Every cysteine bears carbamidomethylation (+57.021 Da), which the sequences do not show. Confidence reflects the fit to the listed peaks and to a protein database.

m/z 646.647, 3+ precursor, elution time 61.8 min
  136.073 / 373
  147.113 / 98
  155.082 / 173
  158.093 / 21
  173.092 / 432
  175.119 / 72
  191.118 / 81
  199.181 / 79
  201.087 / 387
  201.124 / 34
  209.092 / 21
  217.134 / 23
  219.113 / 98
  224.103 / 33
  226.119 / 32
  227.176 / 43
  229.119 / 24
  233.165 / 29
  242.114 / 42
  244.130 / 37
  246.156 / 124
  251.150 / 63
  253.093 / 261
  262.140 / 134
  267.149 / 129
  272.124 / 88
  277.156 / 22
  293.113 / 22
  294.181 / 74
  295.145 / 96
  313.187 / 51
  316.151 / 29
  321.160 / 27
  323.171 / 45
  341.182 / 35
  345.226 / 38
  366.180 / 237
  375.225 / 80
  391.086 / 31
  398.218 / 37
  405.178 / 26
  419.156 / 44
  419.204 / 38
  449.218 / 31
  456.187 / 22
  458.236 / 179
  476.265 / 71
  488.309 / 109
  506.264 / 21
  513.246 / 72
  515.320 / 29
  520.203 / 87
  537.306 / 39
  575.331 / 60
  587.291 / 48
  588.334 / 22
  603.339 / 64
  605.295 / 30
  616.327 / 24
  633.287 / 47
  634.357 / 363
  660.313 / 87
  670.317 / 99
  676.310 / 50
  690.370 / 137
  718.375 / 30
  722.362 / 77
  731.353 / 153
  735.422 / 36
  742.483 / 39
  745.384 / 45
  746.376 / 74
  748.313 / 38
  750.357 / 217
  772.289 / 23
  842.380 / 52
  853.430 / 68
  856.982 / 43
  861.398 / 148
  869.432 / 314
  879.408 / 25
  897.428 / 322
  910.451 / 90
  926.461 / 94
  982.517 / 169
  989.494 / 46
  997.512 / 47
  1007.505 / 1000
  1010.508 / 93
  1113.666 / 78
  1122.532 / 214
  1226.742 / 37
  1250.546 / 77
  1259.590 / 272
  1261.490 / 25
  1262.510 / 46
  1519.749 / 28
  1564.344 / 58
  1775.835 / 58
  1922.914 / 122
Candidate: AEAFFLHDPGYSDLLDK
Probability correct: 0.99
PTMs: none
Chemical formula: C90H128N20O28
Calculated mass: 1936.9207 Da
Matched intensity: 53%
Bonds covered: 14 of 16
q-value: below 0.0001
Precursor neutral mass: 1936.919 Da
Order not fixed by the main ion series: A1-E2, F5-L6
Fragment assignments:
147.113,y1
155.082,internal PG
173.092,a2
191.118,internal AF-CO
199.181,internal LL-CO
201.087,b2
201.124,internal DL-CO
219.113,internal AF
227.176,internal LL
229.119,internal DL
244.130,a3
251.150,internal LH
253.093,internal HD
262.140,y2
267.149,internal FF-CO
272.124,b3
295.145,internal FF
316.151,internal SDL
366.180,internal AFF
375.225,y3
398.218,internal FLH
405.178,internal PGYS
488.309,y4
513.246,internal FLHD
520.203,internal PGYSD
603.339,y5
633.287,internal PGYSDL
690.370,y6
853.430,y7
869.432,y15^2
910.451,y8
989.494,y9-H2O
1007.505,y9
1122.532,y10
1259.590,y11
1519.749,y13
Likely co-fragmented peptide: FDRPAYFIYEPGSVFK (3+, m/z 645.99): y2 294.181, b3 419.204, y5 537.306, b5 587.291, y6 634.357, b6 750.357, b7 897.428, y8 926.461, b8 1010.508

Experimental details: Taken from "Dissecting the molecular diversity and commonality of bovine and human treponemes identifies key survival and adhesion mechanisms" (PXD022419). Recorded for this sample: organism: Treponema phagedenis; material: cell pellet. Proteins were proteolysed with trypsin. For these measurements the instrument was Q Exactive.